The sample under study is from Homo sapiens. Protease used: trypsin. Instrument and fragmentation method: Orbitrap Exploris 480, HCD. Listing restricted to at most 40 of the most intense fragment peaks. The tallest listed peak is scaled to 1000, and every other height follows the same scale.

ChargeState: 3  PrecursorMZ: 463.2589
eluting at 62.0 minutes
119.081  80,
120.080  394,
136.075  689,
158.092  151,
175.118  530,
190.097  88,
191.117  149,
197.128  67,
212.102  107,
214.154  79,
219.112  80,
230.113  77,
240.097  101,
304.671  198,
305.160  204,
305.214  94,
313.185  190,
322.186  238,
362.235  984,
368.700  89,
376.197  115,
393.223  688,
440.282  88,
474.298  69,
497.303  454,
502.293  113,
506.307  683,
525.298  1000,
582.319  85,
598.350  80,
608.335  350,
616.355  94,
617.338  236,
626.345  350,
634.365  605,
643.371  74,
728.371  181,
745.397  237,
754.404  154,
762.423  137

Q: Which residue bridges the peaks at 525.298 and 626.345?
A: That is a gap of 101.047, so it matches threonine (T) (residue mass 101.048).

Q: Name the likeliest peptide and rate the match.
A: [TMTpro]-GYTQQLAFR (confident)

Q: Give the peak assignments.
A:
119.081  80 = ?,
120.080  394 = F immonium,
136.075  689 = Y immonium,
158.092  151 = y1-17,
175.118  530 = y1,
190.097  88 = ?,
191.117  149 = internal AF-28,
197.128  67 = ?,
212.102  107 = internal TQ-18,
214.154  79 = ?,
219.112  80 = internal AF,
230.113  77 = internal TQ,
240.097  101 = ?,
304.671  198 = ?,
305.160  204 = y2-17,
305.214  94 = cleaved tag,
313.185  190 = internal QLA,
322.186  238 = y2,
362.235  984 = b1,
368.700  89 = ?,
376.197  115 = y3-17,
393.223  688 = y3,
440.282  88 = ?,
474.298  69 = ?,
497.303  454 = a2,
502.293  113 = ?,
506.307  683 = y4,
525.298  1000 = b2,
582.319  85 = ?,
598.350  80 = a3,
608.335  350 = b3-18,
616.355  94 = ?,
617.338  236 = y5-17,
626.345  350 = b3,
634.365  605 = y5,
643.371  74 = ?,
728.371  181 = ?,
745.397  237 = y6-17,
754.404  154 = b4,
762.423  137 = y6

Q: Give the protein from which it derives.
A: Complement C3 (C3, P01024), residues 1052 to 1060; it is shared, with other genes numbering 1.